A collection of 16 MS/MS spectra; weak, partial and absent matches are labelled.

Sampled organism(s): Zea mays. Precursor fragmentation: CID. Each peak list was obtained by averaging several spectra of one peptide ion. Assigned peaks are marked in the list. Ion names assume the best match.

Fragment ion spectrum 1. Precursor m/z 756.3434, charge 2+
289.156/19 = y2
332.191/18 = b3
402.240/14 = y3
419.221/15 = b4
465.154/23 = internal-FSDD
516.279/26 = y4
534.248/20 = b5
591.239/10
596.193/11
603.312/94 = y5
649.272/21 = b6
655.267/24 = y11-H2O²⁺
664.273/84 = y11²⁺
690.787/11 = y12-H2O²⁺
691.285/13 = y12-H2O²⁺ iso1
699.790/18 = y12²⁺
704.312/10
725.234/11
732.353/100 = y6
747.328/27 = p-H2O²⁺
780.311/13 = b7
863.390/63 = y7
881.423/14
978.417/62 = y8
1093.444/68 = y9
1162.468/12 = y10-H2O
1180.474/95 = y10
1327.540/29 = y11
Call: LAFSDDMESNLNR
Assignment confidence: 99%
Modified residues: none
Chemical formula: C62H98N18O24S
Intensity explained: 94%

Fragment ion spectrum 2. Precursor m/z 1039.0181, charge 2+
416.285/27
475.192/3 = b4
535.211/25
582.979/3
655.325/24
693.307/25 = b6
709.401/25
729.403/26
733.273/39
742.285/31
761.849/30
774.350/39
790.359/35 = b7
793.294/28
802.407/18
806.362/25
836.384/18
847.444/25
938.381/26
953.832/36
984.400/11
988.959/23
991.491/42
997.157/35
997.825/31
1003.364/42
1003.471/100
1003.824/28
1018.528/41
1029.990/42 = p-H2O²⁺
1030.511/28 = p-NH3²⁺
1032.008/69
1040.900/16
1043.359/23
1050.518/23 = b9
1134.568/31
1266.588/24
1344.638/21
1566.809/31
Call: HHAEFAPLFSPDHFSPLK
Assignment confidence: 60%

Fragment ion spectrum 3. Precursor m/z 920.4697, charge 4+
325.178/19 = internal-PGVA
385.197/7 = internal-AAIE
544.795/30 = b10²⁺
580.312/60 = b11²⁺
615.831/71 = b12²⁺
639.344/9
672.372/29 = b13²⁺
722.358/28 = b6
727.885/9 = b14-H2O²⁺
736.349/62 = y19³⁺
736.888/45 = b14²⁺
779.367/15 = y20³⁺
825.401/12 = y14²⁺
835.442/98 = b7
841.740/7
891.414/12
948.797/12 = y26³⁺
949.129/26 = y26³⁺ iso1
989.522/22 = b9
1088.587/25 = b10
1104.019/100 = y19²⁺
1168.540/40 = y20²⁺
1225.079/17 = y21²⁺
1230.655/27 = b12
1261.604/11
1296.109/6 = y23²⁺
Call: KDTITYIPGVAAIEPSELMSYLQETDTTSIVHR
Assignment confidence: 90%
Modified residues: none
Chemical formula: C162H260N40O55S
Intensity explained: 95%

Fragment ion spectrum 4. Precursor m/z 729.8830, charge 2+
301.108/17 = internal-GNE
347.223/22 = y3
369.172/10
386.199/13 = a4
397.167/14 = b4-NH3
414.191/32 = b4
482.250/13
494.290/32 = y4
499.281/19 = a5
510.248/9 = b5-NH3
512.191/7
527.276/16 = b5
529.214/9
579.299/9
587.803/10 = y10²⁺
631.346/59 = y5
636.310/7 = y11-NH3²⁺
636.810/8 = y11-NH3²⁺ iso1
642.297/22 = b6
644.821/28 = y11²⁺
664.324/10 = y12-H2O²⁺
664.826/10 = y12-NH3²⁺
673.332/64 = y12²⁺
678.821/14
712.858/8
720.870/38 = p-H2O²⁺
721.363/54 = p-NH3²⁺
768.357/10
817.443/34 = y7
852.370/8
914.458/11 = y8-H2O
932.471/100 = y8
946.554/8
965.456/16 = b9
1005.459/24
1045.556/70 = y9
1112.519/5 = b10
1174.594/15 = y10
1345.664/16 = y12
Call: IGNELDSVHFSLK
Assignment confidence: 99%
Modified residues: none
Chemical formula: C65H103N17O21
Intensity explained: 86%

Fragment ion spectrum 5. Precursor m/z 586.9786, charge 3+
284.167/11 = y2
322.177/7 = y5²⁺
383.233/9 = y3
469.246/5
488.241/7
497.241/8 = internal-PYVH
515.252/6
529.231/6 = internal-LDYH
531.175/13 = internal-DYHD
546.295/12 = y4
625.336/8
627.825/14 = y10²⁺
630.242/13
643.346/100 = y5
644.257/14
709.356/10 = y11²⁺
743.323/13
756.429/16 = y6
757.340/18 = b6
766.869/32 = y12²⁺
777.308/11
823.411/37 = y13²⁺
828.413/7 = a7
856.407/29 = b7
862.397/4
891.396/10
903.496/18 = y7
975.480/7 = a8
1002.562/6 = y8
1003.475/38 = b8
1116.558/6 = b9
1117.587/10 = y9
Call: ILDYHDVFLPYVHK
Assignment confidence: 99%
Modified residues: none
Chemical formula: C86H123N19O21
Intensity explained: 82%

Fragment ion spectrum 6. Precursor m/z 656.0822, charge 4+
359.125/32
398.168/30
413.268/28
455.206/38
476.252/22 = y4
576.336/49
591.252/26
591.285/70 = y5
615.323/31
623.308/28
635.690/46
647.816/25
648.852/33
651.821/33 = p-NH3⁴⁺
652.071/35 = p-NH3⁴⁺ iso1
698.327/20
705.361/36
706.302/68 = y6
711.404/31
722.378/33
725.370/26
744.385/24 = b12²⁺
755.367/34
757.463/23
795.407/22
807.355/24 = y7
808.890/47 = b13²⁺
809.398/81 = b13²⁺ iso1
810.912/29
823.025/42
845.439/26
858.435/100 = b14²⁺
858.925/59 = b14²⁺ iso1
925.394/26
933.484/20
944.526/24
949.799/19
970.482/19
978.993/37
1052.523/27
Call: KPEFFQLSHPLYEVVTDDGLMR
Assignment confidence: 90%
Modified residues: none
Chemical formula: C120H181N29O35S
Intensity explained: 40%

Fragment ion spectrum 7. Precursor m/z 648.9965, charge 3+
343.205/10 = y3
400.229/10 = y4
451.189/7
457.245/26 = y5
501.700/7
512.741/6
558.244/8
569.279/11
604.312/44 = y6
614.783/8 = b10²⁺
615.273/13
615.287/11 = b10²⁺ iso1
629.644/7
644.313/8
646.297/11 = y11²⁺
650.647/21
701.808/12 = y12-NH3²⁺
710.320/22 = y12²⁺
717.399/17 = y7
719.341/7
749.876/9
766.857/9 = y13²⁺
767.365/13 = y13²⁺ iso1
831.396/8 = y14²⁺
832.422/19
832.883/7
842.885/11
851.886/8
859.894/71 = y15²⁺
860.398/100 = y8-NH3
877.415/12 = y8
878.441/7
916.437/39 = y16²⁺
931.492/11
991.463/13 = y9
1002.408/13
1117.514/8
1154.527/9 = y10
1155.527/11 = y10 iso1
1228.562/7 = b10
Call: ILGEIQHYNC(+57.02)IFGGAPR
Assignment confidence: 99%
Modified residues: carbamidomethylation on C10
Chemical formula: C87H133N25O24S
Intensity explained: 71%

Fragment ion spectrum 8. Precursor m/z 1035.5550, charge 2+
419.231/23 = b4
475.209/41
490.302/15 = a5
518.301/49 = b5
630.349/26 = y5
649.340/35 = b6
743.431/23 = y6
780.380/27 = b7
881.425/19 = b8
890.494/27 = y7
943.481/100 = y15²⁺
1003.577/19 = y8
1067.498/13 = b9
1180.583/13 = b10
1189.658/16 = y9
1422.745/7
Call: IAPHVMMTWIFLNQIQK
Assignment confidence: 99%
Modified residues: none
Chemical formula: C97H152N24O22S2
Intensity explained: 89%

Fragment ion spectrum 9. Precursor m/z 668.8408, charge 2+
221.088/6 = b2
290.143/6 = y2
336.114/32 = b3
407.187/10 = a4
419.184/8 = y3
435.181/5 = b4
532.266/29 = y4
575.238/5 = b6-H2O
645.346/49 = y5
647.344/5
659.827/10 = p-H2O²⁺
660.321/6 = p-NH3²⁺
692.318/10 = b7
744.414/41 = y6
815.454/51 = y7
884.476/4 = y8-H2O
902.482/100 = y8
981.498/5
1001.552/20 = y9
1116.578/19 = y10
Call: GYDVSAVILEDR
Assignment confidence: 99%
Modified residues: none
Chemical formula: C58H93N15O21
Intensity explained: 98%

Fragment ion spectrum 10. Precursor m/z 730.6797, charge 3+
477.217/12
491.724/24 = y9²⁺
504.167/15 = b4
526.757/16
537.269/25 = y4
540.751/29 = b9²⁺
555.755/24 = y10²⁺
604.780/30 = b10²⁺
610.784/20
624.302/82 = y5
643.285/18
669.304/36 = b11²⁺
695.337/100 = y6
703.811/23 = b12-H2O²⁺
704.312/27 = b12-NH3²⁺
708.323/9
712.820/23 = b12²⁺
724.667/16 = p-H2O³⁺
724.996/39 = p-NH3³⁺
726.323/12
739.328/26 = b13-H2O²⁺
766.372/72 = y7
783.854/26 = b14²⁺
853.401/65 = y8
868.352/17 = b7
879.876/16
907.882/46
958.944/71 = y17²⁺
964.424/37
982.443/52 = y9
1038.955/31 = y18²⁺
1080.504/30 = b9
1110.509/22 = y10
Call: LC(+57.02)DDLNHLVQESAASQYAR
Assignment confidence: 99%
Modified residues: carbamidomethylation on C2
Chemical formula: C91H144N28O33S
Intensity explained: 83%

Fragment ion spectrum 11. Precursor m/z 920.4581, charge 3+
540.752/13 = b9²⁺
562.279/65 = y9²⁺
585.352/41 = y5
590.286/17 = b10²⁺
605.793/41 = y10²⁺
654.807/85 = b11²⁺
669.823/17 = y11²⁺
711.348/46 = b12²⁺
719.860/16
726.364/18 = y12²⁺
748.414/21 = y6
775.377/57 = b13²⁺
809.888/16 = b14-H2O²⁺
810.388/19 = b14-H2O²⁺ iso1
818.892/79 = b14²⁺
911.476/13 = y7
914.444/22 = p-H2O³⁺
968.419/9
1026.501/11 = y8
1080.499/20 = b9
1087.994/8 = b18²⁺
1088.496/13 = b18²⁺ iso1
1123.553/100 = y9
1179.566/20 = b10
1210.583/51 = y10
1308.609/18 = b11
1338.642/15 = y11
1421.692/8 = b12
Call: ILDEAHQC(+57.02)IVELQSPDYYPEIVK
Assignment confidence: 90%
Modified residues: carbamidomethylation on C8
Chemical formula: C124H191N29O40S
Intensity explained: 97%

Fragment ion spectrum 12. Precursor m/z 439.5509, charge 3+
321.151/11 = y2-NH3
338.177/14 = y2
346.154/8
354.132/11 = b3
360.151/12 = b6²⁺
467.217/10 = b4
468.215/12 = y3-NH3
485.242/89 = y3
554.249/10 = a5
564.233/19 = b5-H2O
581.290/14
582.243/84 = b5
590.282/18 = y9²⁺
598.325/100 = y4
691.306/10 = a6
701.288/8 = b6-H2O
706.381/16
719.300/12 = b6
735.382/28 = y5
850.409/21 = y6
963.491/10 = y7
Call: HSELDHLFYR
Assignment confidence: 99%
Modified residues: none
Chemical formula: C60H85N17O17
Intensity explained: 93%

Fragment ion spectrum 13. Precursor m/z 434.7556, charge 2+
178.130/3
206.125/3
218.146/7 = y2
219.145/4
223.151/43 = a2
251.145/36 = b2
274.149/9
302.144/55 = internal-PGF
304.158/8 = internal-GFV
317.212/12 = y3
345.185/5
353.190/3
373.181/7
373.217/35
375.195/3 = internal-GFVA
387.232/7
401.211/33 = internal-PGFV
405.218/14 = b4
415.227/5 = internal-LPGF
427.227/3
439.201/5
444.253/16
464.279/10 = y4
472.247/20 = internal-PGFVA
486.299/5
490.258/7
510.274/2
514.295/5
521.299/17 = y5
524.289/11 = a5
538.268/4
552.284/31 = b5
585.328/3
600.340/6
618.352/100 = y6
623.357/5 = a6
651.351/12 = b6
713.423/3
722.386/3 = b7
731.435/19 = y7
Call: HLPGFVAK
Assignment confidence: 99%
Modified residues: none
Chemical formula: C42H65N11O9
Intensity explained: 77%

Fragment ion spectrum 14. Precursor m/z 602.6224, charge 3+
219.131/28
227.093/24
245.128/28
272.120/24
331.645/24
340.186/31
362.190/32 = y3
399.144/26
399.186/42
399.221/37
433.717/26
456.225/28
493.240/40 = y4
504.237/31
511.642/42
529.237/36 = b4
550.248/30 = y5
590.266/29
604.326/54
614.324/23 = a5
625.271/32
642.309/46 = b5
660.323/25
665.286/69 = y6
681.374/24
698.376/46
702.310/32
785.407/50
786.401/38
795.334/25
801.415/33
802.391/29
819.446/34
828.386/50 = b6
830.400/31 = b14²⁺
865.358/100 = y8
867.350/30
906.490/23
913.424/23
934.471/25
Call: IHDYLWIAEDGMNTK
Assignment confidence: 99%
Modified residues: none
Chemical formula: C81H120N20O25S
Intensity explained: 33%

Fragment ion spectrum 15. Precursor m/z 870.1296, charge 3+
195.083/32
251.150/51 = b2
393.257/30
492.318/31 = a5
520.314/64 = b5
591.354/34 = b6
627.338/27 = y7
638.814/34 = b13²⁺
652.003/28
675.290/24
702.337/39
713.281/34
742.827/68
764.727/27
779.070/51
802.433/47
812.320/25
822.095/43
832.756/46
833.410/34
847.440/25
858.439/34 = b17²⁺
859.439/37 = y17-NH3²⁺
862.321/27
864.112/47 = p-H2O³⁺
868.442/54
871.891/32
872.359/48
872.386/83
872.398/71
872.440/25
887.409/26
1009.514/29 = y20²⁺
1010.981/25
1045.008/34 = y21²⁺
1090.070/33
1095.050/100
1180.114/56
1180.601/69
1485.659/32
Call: IHGLVAPADGAHHVQVLHEPVGVAGQ
Assignment confidence: 60%

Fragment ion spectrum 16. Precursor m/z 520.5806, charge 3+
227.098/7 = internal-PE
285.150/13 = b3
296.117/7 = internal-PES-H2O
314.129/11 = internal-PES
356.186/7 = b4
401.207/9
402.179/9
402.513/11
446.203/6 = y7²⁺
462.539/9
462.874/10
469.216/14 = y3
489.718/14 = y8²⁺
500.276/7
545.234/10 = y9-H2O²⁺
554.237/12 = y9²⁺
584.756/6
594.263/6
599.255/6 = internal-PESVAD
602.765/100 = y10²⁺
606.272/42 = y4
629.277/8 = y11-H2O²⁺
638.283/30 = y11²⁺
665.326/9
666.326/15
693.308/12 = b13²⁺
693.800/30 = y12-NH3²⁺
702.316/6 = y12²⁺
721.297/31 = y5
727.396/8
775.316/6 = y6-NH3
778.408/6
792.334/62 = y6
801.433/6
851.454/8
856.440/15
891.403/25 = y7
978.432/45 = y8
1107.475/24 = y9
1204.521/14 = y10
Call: GVQAPESVADHMYR
Assignment confidence: 99%
Modified residues: none
Chemical formula: C66H102N20O22S
Intensity explained: 80%